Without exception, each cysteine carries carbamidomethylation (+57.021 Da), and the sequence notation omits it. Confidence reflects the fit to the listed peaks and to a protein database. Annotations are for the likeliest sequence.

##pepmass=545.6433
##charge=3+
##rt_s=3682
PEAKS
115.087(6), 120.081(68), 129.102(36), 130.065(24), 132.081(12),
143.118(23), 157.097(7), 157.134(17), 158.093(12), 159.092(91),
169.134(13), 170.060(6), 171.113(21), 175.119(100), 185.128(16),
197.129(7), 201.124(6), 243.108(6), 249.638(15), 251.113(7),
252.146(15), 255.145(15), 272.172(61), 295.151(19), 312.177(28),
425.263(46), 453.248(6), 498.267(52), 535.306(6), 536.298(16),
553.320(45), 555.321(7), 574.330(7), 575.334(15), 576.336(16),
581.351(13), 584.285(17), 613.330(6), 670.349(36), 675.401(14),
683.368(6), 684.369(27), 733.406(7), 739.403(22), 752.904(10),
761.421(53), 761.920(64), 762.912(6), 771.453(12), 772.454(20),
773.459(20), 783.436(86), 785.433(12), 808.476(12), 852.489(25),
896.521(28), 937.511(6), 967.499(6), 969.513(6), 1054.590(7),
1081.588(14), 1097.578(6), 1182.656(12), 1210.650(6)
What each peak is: 175.119 y1 +R, 312.177 y2 +H, 425.263 y3 +L, 553.320 y4 +Q, 739.403 y5 +W, 852.489 y6 +L, 967.499 y7 +D, 683.368 y10^2 +ERL, 761.421 y12^2 +GV, 171.113 b2 +LG, 555.321 b5 +VER, 783.436 b7 +LD, 896.521 b8 +L, 1210.650 b10 +WQ, 158.093 y1-NH3, 295.151 y2-NH3, 535.306 y4-H2O, 536.298 y4-NH3, 752.904 y12-NH3^2, 143.118 a2, 129.102 int. GV-CO, 157.097 int. GV, 159.092 imm(W), 761.920 y12^2+i
Proposed peptide: LGVERLDLWQLHR (high, 99%)
Theoretical neutral mass: 1633.9053 Da
Error: +1.7 ppm
Bonds covered: 11 of 12
Probably co-isolated: MPLNQVATVSVPEPR, 3+, precursor 546.63. Ions: 272.172 y2, 498.267 y4, 584.285 b5, 684.369 y6, 1054.590 y10, 1182.656 y11

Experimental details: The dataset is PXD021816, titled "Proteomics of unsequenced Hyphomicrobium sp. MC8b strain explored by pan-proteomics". Sample species: Hyphomicrobium sp. MC8b. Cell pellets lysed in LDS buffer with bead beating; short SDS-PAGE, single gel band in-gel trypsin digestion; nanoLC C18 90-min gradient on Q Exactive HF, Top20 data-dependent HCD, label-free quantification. The digest was prepared with trypsin. Spectra from Q Exactive HF.